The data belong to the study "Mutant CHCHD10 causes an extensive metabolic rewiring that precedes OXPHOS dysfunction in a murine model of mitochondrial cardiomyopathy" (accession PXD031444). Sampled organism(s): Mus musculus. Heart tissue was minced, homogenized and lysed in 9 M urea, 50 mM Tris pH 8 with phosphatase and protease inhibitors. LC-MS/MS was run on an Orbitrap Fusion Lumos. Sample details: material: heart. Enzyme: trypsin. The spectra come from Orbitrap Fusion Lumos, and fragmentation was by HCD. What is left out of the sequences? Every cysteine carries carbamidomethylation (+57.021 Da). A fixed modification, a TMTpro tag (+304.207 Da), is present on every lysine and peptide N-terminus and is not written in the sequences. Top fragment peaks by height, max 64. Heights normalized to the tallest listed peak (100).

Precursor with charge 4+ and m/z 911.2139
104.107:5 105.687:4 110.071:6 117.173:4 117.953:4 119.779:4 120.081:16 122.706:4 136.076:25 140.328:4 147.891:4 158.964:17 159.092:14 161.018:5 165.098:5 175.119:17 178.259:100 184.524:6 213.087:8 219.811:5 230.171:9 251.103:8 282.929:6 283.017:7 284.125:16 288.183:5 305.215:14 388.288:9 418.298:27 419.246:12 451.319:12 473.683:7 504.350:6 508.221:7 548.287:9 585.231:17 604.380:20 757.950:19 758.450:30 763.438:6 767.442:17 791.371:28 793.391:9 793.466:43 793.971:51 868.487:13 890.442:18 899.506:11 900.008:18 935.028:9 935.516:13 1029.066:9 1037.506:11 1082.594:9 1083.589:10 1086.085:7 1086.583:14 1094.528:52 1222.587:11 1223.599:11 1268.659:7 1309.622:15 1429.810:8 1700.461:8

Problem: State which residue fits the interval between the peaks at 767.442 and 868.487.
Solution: Gap of 101.045 observed, consistent with residue mass 101.048 for threonine (T).

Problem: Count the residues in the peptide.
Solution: Residue count: 25.

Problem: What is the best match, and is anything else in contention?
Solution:
1. LWYTVDKAPDAWDYSQGFVNEEMIR 0.99

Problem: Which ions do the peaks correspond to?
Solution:
- y9, 1094.528
- b8 2+ isotope, 793.971
- b8 2+, 793.466
- b7 2+ isotope, 758.450
- y6, 791.371
- b1, 418.298
- imm. Y, 136.076
- b2, 604.380
- b7 2+, 757.950
- b10 2+ isotope, 900.008
- y7, 890.442
- b3, 767.442
- internal PDAWD, 585.231
- y1, 175.119
- internal APD, 284.125
- imm. F, 120.081
- y11, 1309.622
- tag ion, 305.215
- imm. W, 159.092
- b4, 868.487
- y3, 419.246
- y10 isotope, 1223.599
- y10, 1222.587
- b10 2+, 899.506
- y8, 1037.506
- b6 isotope, 1083.589
- y4, 548.287
- b11 2+, 935.028
- b6, 1082.594
- internal PD, 213.087
- internal YS, 251.103
- internal KA, 504.350

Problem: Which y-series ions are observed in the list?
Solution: y1, y3, y4, y6, y7, y8, y9, y10 and y11.